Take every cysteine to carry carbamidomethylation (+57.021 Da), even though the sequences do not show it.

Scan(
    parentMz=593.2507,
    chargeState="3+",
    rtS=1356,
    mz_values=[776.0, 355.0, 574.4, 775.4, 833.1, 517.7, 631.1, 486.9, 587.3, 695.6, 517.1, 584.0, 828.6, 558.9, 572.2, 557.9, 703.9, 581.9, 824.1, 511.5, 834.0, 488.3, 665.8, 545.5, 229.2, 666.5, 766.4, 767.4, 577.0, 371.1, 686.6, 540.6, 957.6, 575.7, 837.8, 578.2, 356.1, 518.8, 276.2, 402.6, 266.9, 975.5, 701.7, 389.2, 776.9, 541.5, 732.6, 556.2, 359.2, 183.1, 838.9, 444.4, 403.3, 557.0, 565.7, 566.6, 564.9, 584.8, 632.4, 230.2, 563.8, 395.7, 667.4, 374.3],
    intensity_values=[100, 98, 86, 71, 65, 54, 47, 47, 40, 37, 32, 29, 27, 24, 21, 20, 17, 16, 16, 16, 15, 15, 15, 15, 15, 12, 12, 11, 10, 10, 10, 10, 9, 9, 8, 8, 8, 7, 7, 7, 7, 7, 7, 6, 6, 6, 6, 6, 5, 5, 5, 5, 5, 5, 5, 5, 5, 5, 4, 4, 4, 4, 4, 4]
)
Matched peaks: [(665.8, "y6"), (545.5, "y10²⁺"), (574.4, "y11²⁺"), (695.6, "y13²⁺"), (775.4, "y14²⁺"), (517.1, "y14³⁺"), (833.1, "y15²⁺"), (517.7, "b4"), (631.1, "b5"), (488.3, "y9²⁺ or b9²⁺"), (587.3, "precursor-H2O³⁺"), (518.8, "b4 iso1")]
Matches:
- LDCELGDGDHGTTMEK 99%
PTMs: only the fixed ones
Formula: C70H112N20O30S2
Calculated mass: 1776.7295 Da
Share of listed intensity explained: 40%
Cleavages seen: 7 of 15
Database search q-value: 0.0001
Precursor neutral mass: 1776.730 Da
Order not fixed by the main ion series: D7-H10, G11-K16

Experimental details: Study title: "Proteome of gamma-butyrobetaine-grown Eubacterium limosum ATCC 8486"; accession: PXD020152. Source organism: Eubacterium limosum. Sample conditions: strain: ATCC 8486; genome: CP019962.1; material: cells; treatment: gamma-butyrobetaine as growth substrate; dose: 50 mM; medium: defined anaerobic low salt medium. Cleaved with trypsin. The spectra were recorded on Orbitrap Fusion. Fragment tolerance: 0.5 m/z.